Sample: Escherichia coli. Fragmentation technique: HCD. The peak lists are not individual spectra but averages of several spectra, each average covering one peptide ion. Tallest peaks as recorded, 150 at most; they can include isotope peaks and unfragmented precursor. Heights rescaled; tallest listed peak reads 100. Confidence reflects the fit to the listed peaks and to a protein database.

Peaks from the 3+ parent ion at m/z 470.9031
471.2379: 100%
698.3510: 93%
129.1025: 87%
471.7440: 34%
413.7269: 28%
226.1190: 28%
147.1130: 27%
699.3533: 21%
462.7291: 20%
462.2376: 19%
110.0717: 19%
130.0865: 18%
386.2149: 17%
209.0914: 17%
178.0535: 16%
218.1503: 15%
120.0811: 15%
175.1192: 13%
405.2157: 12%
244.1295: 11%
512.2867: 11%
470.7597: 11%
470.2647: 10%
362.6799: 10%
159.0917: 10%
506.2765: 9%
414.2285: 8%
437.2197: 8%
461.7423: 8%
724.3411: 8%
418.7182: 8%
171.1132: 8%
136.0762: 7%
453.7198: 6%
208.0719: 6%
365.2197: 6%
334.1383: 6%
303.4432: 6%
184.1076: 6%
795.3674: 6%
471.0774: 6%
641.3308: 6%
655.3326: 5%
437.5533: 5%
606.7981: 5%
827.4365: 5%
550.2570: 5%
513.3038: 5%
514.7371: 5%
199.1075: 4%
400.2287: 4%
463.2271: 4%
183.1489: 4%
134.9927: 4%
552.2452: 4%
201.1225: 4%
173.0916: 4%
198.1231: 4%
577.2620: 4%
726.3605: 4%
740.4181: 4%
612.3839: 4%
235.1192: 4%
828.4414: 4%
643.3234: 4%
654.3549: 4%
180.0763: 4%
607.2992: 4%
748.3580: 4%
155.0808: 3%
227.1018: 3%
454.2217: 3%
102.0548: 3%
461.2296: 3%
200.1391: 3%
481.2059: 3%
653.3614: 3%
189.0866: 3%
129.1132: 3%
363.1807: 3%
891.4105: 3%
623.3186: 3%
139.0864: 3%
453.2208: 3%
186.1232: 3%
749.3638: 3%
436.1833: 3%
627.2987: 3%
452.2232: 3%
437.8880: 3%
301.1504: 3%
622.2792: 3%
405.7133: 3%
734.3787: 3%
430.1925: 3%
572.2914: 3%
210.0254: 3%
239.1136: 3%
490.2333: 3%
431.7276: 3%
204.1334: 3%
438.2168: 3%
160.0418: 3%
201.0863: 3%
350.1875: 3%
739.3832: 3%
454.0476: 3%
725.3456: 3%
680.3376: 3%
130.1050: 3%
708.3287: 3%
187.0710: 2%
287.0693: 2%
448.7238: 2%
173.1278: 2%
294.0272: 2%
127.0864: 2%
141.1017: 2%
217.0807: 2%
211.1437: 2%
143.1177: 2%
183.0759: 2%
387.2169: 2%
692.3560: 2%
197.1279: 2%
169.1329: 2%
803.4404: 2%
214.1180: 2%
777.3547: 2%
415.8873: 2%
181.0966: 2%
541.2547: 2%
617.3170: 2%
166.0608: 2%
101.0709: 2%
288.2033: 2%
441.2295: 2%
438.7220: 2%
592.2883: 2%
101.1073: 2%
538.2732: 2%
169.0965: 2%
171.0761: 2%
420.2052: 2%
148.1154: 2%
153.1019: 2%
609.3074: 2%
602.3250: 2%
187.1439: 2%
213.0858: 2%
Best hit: TPIAHTM(ox)AWPNR 90%
Formula: C62H95N19O17S | Theoretical neutral mass: 1409.6874 Da | Share of listed intensity explained: 13% | Bonds covered: 9 of 11
What each peak is: 110.0717 immonium H | 129.1132 immonium R | 159.0917 immonium W | 171.1132 a2 | 175.1192 y1 | 181.0966 b2-18 | 199.1075 b2 | 365.2197 b4-18 | 386.2149 y3 | 387.2169 y3+i | 420.2052 b8^2 | 437.2197 y11^3 | 437.5533 y11^3+i | 437.8880 y11^3+2i | 438.2168 y11^3+3i | 514.7371 y8^2 | 541.2547 y9-18^2 | 550.2570 y9^2 | 572.2914 y4 | 606.7981 y10^2 | 607.2992 y10^2+i | 623.3186 y11-64^2 | 643.3234 y5 | 655.3326 y11^2 | 726.3605 y6-64 | 891.4105 y7